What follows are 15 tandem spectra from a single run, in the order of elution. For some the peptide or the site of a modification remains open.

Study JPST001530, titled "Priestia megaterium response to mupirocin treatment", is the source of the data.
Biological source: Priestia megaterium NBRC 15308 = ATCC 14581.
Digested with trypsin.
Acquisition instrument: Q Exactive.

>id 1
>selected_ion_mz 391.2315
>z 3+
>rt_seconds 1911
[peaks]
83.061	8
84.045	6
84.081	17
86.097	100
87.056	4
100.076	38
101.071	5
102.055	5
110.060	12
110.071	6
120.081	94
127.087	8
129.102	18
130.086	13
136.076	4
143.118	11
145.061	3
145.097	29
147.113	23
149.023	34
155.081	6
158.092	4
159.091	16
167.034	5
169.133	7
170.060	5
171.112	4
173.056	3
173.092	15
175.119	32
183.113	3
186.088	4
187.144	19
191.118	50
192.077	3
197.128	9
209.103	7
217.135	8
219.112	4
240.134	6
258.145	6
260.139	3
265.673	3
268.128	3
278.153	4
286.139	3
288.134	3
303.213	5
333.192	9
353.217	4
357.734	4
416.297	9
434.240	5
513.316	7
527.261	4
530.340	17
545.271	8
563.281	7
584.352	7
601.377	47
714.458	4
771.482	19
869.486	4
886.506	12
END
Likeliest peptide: LTGADIANKIR (0.90)
Monoisotopic mass: 1170.6721 Da
Backbone bonds with an ion: 5 of 10
Taxon: Priestia megaterium
Assignments: imm. L/I 86.097, y5 601.377, y1 175.119, a2 187.144, y4 530.340, imm. K-NH3 84.081, y3 416.297, b2-H2O 197.128, y5-NH3 584.352, y4-NH3 513.316, imm. N 87.056, y6^2 357.734, y6 714.458, y1-NH3 158.092, y4^2 265.673

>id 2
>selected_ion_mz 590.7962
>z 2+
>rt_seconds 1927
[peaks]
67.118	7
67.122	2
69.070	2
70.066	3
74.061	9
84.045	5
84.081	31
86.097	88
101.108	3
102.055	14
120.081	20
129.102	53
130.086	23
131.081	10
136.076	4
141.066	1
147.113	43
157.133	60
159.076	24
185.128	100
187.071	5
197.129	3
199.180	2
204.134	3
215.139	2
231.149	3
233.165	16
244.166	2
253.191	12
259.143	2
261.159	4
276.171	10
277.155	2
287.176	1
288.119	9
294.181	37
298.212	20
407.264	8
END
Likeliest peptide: unknown

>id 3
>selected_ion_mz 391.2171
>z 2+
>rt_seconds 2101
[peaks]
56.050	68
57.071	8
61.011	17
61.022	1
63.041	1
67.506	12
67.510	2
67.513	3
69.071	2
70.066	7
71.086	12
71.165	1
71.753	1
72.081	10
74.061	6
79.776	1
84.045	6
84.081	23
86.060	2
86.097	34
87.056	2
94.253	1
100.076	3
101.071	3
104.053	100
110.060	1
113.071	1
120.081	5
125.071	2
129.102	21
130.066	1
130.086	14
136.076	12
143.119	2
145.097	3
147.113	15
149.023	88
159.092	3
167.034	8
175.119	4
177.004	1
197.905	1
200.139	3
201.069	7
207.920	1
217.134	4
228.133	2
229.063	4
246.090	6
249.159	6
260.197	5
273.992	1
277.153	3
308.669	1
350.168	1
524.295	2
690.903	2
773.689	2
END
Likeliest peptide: no peptide assigned

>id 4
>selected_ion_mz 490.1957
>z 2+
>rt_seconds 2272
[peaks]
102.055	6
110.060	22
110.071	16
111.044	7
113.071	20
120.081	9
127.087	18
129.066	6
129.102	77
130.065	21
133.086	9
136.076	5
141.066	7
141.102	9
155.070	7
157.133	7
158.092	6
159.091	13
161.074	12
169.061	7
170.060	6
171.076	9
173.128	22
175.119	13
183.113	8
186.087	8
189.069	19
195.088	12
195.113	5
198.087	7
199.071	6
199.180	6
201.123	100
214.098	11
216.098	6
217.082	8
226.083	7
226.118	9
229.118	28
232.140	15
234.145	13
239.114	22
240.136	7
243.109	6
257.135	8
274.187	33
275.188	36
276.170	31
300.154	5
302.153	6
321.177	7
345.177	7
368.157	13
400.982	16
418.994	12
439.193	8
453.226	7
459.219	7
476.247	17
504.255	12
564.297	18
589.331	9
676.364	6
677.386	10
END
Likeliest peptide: no confident match

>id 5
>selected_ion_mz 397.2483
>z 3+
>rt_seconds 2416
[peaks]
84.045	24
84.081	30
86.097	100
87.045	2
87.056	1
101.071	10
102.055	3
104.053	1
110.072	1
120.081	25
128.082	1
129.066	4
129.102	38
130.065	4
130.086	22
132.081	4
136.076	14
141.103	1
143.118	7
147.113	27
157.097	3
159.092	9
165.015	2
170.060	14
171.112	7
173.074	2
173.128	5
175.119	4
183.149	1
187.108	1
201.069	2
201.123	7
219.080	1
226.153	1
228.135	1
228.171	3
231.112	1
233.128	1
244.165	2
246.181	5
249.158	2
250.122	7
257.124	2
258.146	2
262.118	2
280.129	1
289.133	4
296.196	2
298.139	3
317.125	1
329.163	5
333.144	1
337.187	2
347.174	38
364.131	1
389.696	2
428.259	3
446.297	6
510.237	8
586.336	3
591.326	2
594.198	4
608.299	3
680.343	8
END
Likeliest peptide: VKQQFLSLVK (0.55)
Assignments: imm. L/I 86.097, y1-H2O 129.102, imm. K-NH3 84.081, y1 147.113, imm. F 120.081, imm. Q-NH3 84.045, y1-NH3 130.086, imm. Q 101.071, y4 446.297, y2 246.181, b2 228.171

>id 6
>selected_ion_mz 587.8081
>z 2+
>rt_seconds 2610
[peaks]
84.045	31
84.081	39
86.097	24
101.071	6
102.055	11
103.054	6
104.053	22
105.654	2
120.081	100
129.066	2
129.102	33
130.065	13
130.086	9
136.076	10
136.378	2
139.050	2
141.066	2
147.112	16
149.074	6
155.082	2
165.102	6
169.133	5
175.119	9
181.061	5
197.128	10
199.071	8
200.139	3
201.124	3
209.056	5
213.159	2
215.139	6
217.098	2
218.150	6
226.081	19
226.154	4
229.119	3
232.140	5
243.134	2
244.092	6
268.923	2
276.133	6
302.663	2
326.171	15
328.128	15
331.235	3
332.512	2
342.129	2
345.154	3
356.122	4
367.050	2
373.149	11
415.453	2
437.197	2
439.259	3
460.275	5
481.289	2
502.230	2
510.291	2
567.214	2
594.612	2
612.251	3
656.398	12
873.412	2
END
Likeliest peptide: ENFQPVEIAK (0.95)
Monoisotopic mass: 1173.6030 Da
Backbone bonds with an ion: 6 of 9
Taxon: Priestia megaterium
Assignments: imm. F 120.081, imm. K-NH3 84.081, y1-H2O 129.102, imm. E-H2O 84.045, imm. L/I 86.097, b2-H2O 226.081, y1 147.112, PVE internal 326.171, y6 656.398, b3-H2O 373.149, a1 102.055, PV internal 197.128, y1-NH3 130.086, b2 244.092, FQ internal 276.133, imm. Q 101.071, y2 218.150, EI-CO internal 215.139, PV-CO internal 169.133, y4 460.275, VE internal 229.119, y2-H2O 200.139, y3 331.235, y2-NH3 201.124, EI internal 243.134, PVEIA internal 510.291

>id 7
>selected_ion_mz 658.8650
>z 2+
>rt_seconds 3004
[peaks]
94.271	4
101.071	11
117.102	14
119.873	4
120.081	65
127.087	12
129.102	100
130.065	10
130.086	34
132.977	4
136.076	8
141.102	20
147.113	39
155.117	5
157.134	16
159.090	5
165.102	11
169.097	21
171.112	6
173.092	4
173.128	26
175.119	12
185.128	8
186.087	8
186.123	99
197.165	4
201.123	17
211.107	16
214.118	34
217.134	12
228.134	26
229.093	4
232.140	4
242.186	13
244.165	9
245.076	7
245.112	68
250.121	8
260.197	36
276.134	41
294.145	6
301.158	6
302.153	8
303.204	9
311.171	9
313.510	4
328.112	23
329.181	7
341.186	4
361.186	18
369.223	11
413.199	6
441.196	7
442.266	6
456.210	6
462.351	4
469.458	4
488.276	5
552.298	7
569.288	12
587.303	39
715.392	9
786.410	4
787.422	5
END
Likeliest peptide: NVFQIKPDDLK (0.80)
Assignments: y1-H2O 129.102, a2 186.123, imm. F 120.081, y5 587.303, y1 147.113, y2 260.197, y1-NH3 130.086, b2 214.118, PDD internal 328.112, b3 361.186, y2-H2O 242.186, y5-H2O 569.288, imm. Q 101.071, y6 715.392, PDDL internal 441.196, KPDD internal 456.210

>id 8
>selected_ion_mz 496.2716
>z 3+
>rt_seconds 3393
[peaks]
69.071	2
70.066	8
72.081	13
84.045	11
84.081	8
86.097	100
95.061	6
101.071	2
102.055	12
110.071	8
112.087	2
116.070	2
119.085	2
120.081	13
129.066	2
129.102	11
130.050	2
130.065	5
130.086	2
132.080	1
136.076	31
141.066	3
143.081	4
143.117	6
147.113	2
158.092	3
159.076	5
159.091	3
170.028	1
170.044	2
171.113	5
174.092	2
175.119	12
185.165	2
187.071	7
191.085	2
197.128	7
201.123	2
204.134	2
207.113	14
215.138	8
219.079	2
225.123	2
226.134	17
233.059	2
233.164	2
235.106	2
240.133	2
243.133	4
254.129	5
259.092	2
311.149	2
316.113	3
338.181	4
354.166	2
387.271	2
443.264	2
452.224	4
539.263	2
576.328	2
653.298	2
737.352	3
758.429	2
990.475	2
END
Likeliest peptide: unassigned

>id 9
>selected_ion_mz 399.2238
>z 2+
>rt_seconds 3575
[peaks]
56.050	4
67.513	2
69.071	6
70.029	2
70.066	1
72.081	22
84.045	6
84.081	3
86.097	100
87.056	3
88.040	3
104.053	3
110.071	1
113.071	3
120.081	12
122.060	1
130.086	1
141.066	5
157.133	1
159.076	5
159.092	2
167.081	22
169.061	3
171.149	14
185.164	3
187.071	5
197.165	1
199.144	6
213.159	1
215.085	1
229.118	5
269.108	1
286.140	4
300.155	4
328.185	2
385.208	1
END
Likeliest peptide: unidentified

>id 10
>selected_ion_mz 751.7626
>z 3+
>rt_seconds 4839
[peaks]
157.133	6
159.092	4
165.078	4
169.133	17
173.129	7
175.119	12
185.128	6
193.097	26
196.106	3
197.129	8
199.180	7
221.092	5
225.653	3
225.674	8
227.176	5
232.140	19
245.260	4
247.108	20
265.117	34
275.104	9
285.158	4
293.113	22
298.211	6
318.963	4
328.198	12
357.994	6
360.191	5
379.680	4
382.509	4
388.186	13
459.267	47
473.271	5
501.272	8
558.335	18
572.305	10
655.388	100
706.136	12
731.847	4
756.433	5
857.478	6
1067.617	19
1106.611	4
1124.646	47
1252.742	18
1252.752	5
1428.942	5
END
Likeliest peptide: no peptide assigned

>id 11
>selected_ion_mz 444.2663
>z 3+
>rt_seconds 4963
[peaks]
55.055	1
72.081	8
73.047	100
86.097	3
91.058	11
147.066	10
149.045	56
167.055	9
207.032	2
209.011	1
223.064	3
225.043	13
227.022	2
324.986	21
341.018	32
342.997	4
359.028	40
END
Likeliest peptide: unassigned

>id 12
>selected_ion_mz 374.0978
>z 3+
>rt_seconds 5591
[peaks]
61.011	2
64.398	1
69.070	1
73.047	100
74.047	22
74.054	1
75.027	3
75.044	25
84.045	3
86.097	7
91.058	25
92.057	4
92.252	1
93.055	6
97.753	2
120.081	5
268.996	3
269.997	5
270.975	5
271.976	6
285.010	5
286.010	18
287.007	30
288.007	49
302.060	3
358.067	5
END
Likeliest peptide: no peptide assigned

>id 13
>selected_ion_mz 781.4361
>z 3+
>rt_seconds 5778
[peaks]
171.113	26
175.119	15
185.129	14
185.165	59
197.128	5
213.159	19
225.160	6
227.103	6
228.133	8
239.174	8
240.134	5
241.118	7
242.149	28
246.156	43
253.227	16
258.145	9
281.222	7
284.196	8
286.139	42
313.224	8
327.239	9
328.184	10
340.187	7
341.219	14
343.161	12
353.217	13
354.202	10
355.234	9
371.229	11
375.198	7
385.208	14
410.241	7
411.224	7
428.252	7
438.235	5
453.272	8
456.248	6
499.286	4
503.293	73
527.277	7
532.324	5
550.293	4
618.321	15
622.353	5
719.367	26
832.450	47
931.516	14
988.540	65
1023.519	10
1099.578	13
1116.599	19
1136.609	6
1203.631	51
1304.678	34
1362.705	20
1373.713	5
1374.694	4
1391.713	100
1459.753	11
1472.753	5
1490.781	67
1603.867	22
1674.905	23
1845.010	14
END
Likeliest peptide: unassigned

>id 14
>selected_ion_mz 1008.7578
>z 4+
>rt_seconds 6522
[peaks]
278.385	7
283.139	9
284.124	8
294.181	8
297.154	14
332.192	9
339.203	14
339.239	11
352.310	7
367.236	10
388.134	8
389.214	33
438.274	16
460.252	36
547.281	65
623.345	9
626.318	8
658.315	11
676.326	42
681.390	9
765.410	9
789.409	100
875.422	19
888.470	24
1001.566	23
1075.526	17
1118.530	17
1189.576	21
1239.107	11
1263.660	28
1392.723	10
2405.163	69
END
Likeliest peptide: no confident match

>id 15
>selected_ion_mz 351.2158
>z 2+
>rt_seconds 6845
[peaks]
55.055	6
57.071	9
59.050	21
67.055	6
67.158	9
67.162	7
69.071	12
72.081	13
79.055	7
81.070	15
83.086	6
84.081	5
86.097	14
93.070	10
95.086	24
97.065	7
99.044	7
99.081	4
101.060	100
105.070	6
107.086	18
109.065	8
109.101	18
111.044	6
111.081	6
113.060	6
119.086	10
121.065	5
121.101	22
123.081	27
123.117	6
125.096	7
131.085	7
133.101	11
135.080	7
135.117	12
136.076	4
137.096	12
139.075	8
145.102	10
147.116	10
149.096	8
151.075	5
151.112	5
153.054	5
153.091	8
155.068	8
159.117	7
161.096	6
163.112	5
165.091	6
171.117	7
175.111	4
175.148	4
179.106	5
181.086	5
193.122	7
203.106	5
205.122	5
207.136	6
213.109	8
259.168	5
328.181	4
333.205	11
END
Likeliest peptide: no peptide assigned